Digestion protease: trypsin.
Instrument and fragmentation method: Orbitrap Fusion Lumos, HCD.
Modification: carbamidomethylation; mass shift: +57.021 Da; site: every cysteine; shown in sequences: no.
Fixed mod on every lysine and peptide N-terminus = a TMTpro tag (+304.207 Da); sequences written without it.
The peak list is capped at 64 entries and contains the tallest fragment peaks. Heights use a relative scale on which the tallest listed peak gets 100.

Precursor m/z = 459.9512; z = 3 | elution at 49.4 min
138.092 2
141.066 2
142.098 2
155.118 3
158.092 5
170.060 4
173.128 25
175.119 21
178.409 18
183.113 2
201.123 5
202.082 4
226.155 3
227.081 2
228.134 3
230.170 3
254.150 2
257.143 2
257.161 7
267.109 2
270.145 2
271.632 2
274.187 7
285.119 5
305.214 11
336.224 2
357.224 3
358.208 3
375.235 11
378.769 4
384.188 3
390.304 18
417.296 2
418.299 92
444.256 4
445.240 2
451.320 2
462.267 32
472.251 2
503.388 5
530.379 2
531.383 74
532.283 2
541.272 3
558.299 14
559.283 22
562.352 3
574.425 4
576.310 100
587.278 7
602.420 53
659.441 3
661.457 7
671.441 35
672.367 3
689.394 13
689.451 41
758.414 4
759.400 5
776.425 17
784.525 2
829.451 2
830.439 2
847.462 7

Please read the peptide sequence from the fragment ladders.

From precursor m/z 459.9512 and charge 3+, the neutral mass comes to 1376.832 Da.

Take water plus a proton (19.018) as the start and read the y series from the C-terminus:
y1 175.119: +156.101 = R
y2 274.187: +99.068 = V
y3 375.235: +101.048 = T
y4 462.267: +87.032 = S
y5 576.310: +114.043 = N
y6 689.394: +113.084 = L/I
y7 776.425: +87.031 = S
y8 847.462: +71.037 = A
From the last y ion up to MH+: 530.38 = tentatively L/I + L/I, after taking off the terminal +304.21

b series read N-terminus first; origin at a proton (1.007):
b1 418.299: +417.292 = L/I with the terminal +304.21
b2 531.383: +113.084 = L/I
b3 602.420: +71.037 = A
b4 689.451: +87.031 = S

Record: peptide LLASINSTVR, matched; mass 1376.831 Da, calculated. The ladders do not distinguish L from I.

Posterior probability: 0.99
Annotated peaks: 576.310 y5; 418.299 b1; 531.383 b2; 602.420 b3; 689.451 b4; 671.441 b4-H2O; 462.267 y4; 173.128 internal SI-CO; 559.283 y5-NH3; 175.119 y1; 390.304 a1; 776.425 y7; 558.299 y5-H2O; 689.394 y6; 375.235 y3; 305.214 intact tag; 257.161 y2-NH3; 274.187 y2; 847.462 y8; 661.457 a4; 503.388 a2; 759.400 y7-NH3; 201.123 internal SI; 158.092 y1-NH3; 574.425 a3; 444.256 y4-H2O; 202.082 internal NS; 758.414 y7-H2O; 672.367 y6-NH3; 228.134 internal IN; 357.224 y3-H2O; 358.208 y3-NH3; 183.113 internal SI-H2O; 830.439 y8-NH3; 445.240 y4-NH3; 784.525 b5-H2O; 829.451 y8-H2O